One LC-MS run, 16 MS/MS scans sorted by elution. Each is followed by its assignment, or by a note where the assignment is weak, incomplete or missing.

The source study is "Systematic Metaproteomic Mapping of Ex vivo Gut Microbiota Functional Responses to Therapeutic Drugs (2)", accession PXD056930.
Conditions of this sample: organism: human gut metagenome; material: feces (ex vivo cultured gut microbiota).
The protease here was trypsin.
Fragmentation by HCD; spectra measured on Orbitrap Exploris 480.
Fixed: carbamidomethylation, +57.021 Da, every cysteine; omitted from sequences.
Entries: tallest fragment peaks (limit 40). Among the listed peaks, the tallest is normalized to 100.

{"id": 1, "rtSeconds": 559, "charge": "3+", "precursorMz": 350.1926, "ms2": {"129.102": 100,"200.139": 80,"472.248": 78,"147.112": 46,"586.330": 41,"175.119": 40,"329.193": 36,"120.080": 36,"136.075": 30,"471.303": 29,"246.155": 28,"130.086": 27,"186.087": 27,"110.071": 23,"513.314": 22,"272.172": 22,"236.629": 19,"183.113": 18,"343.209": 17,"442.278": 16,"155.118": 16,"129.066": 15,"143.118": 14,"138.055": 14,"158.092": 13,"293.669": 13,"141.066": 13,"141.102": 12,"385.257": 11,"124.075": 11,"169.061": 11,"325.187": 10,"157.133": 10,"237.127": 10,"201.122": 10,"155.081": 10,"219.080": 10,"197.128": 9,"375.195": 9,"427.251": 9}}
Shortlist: {"GAAM(+15.99)IDKAPR isolated at M+3": "99%"}
Share of listed intensity explained: 20% | Observed mass: 1047.556 Da (M+3 peak)
Peak identities:
- 129.07: b2
- 158.09: y1-NH3
- 175.12: y1
- 272.17: y2
- 293.67: y5²⁺
- 343.21: y3
- 471.30: y4
- 586.33: y5

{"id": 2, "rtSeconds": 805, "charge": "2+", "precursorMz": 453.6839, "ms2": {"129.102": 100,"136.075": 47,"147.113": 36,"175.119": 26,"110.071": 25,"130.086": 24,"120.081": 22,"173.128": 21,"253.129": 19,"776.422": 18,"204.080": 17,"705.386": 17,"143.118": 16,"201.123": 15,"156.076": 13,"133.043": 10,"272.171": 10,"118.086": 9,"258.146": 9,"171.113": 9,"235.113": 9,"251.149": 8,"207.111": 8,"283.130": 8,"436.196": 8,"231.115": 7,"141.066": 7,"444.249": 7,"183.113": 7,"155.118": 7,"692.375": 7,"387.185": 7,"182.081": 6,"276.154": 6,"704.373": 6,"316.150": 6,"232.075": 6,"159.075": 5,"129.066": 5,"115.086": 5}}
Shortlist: not identified
Observed mass: 905.353 Da

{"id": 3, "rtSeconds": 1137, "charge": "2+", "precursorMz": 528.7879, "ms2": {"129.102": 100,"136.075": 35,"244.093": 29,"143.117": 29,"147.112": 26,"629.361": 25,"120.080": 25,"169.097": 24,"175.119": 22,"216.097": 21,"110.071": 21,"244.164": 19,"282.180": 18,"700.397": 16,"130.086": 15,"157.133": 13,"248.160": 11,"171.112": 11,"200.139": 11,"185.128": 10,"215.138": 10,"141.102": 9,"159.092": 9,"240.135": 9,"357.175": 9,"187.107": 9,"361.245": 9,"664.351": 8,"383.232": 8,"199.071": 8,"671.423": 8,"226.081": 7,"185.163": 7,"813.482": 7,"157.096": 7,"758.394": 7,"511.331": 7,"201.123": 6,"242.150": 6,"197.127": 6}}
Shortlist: {"NEIAPALNSK": "85%"}
Share of listed intensity explained: 44% | Observed mass: 1055.561 Da | Cleavage: one end was not made by the enzyme
Peak identities:
- 129.10: y1-H2O
- 130.09: y1-NH3
- 147.11: y1
- 216.10: a2
- 226.08: b2-H2O
- 240.14: int(APA)
- 244.09: b2
- 282.18: int(IAP)
- 357.18: b3
- 629.36: y6
- 700.40: y7
- 813.48: y8

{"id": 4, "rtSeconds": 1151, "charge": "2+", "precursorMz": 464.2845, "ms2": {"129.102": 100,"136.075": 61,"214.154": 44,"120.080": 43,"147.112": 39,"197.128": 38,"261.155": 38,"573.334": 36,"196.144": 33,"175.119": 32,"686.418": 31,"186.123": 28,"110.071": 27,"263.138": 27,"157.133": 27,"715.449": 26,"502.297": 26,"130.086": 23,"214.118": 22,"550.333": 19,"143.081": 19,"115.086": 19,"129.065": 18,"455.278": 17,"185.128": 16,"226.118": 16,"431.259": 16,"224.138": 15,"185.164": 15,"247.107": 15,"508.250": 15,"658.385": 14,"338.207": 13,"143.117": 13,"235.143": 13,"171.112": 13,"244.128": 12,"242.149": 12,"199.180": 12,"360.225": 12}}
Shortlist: {"QILAAAVNK": "99%"}
Share of listed intensity explained: 47% | Observed mass: 926.554 Da | Cleavage: one end was not made by the enzyme
Peak identities:
- 129.10: y1-H2O
- 130.09: y1-NH3
- 147.11: y1
- 214.12: int(AAA)
- 214.15: a2
- 224.14: b2-H2O
- 242.15: b2
- 244.13: y2-NH3
- 261.16: y2
- 338.21: b3-NH3
- 360.23: y3
- 431.26: y4
- 455.28: precursor-H2O²⁺
- 502.30: y5
- 550.33: b6-H2O
- 573.33: y6
- 686.42: y7

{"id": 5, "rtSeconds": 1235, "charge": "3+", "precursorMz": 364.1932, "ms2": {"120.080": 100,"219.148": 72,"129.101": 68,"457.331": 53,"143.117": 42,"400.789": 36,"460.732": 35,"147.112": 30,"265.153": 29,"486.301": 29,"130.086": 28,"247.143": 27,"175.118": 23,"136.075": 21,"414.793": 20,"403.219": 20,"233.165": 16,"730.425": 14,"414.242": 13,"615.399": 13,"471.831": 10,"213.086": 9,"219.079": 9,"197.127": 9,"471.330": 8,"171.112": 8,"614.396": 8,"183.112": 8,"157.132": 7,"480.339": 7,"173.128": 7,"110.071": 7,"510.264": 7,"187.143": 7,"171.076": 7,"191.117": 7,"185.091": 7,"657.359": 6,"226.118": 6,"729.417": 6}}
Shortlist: {"AVDMTELRR": "80%"}
Observed mass: 1089.558 Da
Peak identities:
- 143.12: a2
- 171.11: b2
- 175.12: y1
- 403.22: y6²⁺
- 460.73: y7²⁺
- 510.26: y8²⁺
- 657.36: y5-NH3

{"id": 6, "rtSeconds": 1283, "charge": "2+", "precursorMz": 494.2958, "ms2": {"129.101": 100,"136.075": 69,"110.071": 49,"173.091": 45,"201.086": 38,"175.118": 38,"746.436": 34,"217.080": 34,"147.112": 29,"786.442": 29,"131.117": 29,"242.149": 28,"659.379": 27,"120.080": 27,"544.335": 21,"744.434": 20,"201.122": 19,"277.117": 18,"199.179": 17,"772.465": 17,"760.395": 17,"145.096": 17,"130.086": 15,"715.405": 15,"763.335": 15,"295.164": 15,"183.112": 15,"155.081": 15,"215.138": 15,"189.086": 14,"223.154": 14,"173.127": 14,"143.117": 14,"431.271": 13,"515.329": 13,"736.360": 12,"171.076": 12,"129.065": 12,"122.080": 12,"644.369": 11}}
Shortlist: unidentified
Observed mass: 986.577 Da

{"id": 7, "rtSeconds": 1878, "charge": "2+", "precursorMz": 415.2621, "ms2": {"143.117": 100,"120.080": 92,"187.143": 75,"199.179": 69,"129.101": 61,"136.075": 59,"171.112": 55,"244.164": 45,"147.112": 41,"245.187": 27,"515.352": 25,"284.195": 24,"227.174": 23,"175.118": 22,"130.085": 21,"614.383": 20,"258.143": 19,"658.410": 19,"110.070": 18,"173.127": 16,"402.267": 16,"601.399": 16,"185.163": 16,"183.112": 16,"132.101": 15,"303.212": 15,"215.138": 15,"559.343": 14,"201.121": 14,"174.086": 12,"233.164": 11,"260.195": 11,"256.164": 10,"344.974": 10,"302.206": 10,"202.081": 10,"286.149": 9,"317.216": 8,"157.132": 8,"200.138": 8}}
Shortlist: {"NSILAAIK": "70%", "NSIIAAIK": "15%"}
Observed mass: 828.510 Da
Peak identities (top candidate):
- 129.10: y1-H2O
- 130.09: y1-NH3
- 147.11: y1
- 174.09: a2
- 202.08: b2
- 260.20: y2
- 402.27: y4
- 515.35: y5

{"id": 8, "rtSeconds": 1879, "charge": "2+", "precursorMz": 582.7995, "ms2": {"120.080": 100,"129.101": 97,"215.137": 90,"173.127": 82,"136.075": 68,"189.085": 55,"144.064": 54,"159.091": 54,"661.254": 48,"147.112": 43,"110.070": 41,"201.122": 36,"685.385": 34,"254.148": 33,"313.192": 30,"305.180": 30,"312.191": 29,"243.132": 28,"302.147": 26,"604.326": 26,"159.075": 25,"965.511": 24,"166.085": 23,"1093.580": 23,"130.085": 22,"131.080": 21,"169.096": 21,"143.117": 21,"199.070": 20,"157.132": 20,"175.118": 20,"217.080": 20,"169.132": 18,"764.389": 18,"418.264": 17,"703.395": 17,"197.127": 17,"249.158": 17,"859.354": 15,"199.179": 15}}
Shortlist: {"ASLELNNKEF": "50%"}
Observed mass: 1163.584 Da
Peak identities:
- 120.08: imm(F)
- 131.08: a2
- 159.08: b2
- 166.09: y1
- 254.15: b3-H2O
- 764.39: y6

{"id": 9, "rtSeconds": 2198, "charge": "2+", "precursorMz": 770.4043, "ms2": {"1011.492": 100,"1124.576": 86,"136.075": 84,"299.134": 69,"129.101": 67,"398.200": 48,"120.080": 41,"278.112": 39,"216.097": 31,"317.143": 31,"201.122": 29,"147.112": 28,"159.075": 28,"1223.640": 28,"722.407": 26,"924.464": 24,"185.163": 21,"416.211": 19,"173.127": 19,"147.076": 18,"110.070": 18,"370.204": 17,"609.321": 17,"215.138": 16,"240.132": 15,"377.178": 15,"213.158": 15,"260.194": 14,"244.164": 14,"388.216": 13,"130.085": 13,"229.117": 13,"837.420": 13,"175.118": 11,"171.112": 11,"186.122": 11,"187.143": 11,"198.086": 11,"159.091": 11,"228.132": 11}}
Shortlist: {"TGGTVISSDLGYELK": "90%"}
Share of listed intensity explained: 77% | Observed mass: 1538.794 Da | Cleavage: one end was not made by the enzyme
Peak identities:
- 129.10: y1-H2O
- 130.09: y1-NH3
- 136.08: imm(Y)
- 147.11: y1
- 159.08: b2
- 171.11: int(LG)
- 173.13: int(TV-CO)
- 185.16: int(VI-CO)
- 198.09: b3-H2O
- 201.12: int(TV)
- 213.16: int(VI)
- 216.10: b3
- 229.12: int(DL)
- 260.19: y2
- 299.13: b4-H2O
- 317.14: b4
- 388.22: a5
- 398.20: b5-H2O
- 416.21: b5
- 609.32: y5
- 722.41: y6
- 837.42: y7
- 924.46: y8
- 1011.49: y9
- 1124.58: y10
- 1223.64: y11

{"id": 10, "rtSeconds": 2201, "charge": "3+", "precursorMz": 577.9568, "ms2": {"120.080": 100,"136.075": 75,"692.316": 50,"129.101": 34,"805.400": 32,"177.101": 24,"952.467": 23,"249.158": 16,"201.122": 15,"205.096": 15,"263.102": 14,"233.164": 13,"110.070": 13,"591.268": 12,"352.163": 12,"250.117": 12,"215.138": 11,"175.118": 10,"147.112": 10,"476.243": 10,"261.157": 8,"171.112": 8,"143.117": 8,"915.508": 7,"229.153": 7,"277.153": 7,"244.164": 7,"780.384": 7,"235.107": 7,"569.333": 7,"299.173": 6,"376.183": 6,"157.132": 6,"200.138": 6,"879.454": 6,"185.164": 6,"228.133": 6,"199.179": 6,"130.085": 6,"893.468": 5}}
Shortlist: {"IYYDGNLLFD(+14.02)KDNK": "20%", "IYYDGNLLFDKENK": "15%"}
Observed mass: 1730.849 Da
Peak identities (top candidate):
- 120.08: imm(F)
- 129.10: y1-H2O
- 130.09: y1-NH3
- 136.08: imm(Y)
- 147.11: y1
- 200.14: int(NL-CO)
- 228.13: int(NL)
- 249.16: a2
- 261.16: y2
- 277.15: b2
- 376.18: y3
- 780.38: y6
- 893.47: y7
- 952.47: b8

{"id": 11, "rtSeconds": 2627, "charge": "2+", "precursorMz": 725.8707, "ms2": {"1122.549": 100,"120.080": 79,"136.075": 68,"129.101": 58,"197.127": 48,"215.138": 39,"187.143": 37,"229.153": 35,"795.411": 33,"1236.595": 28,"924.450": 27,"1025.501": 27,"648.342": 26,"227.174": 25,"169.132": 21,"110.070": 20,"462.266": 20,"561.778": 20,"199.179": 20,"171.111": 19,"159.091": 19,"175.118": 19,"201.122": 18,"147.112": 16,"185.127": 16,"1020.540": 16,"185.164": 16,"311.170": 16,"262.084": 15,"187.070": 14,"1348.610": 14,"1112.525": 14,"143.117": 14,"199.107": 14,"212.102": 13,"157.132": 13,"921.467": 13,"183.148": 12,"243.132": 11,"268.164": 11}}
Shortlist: {"ITNPTEFWSVSR(+14.02)": "30%"}
Observed mass: 1449.727 Da
Peak identities:
- 120.08: imm(F)
- 159.09: imm(W)
- 171.11: int(PT-CO)
- 187.14: a2
- 197.13: b2-H2O
- 199.11: int(PT)
- 212.10: int(NP)
- 215.14: b2
- 311.17: b3-H2O
- 462.27: y4
- 561.78: y9²⁺
- 648.34: y5
- 795.41: y6
- 924.45: y7
- 1025.50: y8
- 1122.55: y9
- 1236.60: y10

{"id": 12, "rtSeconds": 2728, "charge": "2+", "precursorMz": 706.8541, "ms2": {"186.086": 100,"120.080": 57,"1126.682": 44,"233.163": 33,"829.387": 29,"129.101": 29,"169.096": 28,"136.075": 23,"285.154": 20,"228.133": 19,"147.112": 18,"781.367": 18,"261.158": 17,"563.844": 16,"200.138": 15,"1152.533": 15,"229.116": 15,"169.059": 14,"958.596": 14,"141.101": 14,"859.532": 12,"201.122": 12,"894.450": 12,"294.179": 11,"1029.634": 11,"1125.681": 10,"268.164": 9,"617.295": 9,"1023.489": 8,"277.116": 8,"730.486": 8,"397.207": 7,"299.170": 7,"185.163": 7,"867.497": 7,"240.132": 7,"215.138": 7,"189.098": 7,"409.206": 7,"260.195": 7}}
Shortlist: not identified
Observed mass: 1411.694 Da

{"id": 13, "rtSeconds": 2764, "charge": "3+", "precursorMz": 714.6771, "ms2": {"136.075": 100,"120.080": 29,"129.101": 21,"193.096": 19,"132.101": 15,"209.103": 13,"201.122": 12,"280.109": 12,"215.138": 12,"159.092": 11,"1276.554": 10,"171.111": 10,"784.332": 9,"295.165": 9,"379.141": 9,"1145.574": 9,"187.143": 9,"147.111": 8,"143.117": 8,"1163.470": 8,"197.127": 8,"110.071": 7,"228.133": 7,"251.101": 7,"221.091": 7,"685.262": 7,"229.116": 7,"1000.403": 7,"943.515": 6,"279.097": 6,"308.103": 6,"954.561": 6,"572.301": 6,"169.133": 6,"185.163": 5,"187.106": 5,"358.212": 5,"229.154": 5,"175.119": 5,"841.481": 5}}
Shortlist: {"AHCSTAGVTDYIKDTAVGYL": "90%"}
Share of listed intensity explained: 57% | Observed mass: 2141.009 Da | Cleavage: one end was not made by the enzyme
Peak identities:
- 110.07: imm(H)
- 132.10: y1
- 136.08: imm(Y)
- 143.12: int(AV-CO)
- 171.11: int(AV)
- 193.10: int(GY-CO)
- 201.12: int(VT)
- 209.10: b2
- 221.09: int(GY)
- 228.13: int(AGV)
- 251.10: int(DY-CO)
- 279.10: int(DY)
- 295.17: y2
- 685.26: b7
- 784.33: b8
- 1000.40: b10
- 1163.47: b11
- 1276.55: b12

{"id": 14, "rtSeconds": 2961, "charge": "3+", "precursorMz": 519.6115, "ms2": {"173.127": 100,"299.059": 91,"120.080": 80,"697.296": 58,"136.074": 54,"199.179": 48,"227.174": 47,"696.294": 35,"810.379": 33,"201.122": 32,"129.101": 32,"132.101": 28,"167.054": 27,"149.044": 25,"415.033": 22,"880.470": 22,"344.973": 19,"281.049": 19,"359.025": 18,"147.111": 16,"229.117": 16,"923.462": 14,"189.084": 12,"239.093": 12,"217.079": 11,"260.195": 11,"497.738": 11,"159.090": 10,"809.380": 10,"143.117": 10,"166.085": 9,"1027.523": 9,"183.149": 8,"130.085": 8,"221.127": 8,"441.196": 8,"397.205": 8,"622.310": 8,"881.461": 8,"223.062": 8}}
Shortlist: {"SLIDTFSEFKELK": "90%"}
Share of listed intensity explained: 31% | Observed mass: 1555.813 Da | Cleavage: one end was not made by the enzyme
Peak identities:
- 120.08: imm(F)
- 129.10: y1-H2O
- 130.09: y1-NH3
- 147.11: y1
- 173.13: a2
- 201.12: b2
- 260.20: y2
- 622.31: y10²⁺
- 880.47: y7

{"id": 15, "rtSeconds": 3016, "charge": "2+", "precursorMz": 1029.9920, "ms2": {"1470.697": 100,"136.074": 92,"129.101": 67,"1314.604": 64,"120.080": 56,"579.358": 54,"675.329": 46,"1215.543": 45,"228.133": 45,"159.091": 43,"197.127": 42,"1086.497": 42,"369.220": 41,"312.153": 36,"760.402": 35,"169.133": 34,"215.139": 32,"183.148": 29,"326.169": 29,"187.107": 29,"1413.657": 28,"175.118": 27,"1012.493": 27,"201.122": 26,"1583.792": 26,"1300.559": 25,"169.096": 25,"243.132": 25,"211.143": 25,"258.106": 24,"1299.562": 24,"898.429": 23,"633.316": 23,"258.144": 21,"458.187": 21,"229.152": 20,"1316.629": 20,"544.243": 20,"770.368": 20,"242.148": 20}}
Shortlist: {"GTDTTIGVVEGMQFDRGYL": "90%"}
Share of listed intensity explained: 38% | Observed mass: 2057.969 Da | Cleavage: one end was not made by the enzyme
Peak identities:
- 120.08: imm(F)
- 136.07: imm(Y)
- 458.19: b5-H2O
- 770.37: y6
- 898.43: y7
- 1012.49: b11-H2O
- 1086.50: y9
- 1215.54: y10
- 1314.60: y11
- 1413.66: y12
- 1470.70: y13
- 1583.79: y14

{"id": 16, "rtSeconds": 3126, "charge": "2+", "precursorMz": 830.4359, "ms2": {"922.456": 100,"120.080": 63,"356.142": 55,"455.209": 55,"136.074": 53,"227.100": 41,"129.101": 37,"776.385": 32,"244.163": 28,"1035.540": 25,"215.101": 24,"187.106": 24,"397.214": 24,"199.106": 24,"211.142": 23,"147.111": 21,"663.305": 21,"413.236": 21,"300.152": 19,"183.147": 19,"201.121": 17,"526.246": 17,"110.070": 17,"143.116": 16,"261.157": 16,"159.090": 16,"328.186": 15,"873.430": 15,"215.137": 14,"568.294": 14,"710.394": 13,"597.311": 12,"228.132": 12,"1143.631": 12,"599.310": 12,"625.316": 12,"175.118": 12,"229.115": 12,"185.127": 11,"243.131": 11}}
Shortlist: {"GLPEEVIPDLAEHLQ": "90%"}
Share of listed intensity explained: 39% | Observed mass: 1658.857 Da | Cleavage: one end was not made by the enzyme
Peak identities:
- 110.07: imm(H)
- 143.12: a2
- 243.13: y2-NH3
- 300.15: int(DLA)
- 356.14: int(PEE)
- 397.21: b4
- 455.21: int(PEEV)
- 526.25: b5
- 568.29: int(PEEVI)
- 625.32: b6
- 663.31: int(PDLAEH)
- 922.46: y8
- 1035.54: y9